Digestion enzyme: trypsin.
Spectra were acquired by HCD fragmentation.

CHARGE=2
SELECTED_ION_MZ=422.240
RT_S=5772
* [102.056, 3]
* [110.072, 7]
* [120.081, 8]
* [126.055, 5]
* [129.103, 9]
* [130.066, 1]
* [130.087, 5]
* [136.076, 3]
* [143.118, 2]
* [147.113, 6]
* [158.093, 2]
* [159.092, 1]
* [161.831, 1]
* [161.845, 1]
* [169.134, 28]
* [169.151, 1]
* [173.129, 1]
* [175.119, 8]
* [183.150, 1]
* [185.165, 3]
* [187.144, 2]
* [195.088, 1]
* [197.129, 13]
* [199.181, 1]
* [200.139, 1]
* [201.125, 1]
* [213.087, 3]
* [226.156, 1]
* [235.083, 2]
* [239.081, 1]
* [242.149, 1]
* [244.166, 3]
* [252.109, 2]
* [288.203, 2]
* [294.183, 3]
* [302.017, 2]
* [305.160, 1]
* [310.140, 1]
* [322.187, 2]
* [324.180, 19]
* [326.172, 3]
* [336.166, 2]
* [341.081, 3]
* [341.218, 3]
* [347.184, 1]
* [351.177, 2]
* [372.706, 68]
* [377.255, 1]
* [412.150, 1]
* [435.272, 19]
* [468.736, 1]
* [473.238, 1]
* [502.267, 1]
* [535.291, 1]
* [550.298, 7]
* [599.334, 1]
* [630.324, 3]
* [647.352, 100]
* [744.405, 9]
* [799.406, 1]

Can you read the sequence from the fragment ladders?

The precursor ion (m/z 422.240, charge 2+) has a neutral mass of 842.465 Da.

In the y series, reading runs from the C-terminus and begins at water plus a proton (19.018):
y1 175.119: +156.101 = R
y2 322.187: +147.068 = F
y3 435.272: +113.085 = L/I
y4 550.298: +115.026 = D
y5 647.352: +97.054 = P
y6 744.405: +97.053 = P
From the last y ion up to MH+: 99.07 = V

b ladder as read from the N-terminus, with a proton (1.007) as the base:
b2 197.129: +196.122 = a mass that would fit P + V
b3 294.183: +97.054 = P

Peptide: VPPDLFR | calculated mass: 842.465 Da. The ladders do not distinguish L from I.

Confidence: 99%
Assignments: 120.081 (imm. F), 158.093 (y1-NH3), 169.134 (a2), 175.119 (y1), 197.129 (b2), 213.087 (PD internal), 294.183 (b3), 305.160 (y2-NH3), 310.140 (PPD internal), 322.187 (y2), 324.180 (y5²⁺), 326.172 (PDL internal), 372.706 (y6²⁺), 435.272 (y3), 473.238 (PDLF internal), 550.298 (y4), 630.324 (y5-NH3), 647.352 (y5), 744.405 (y6)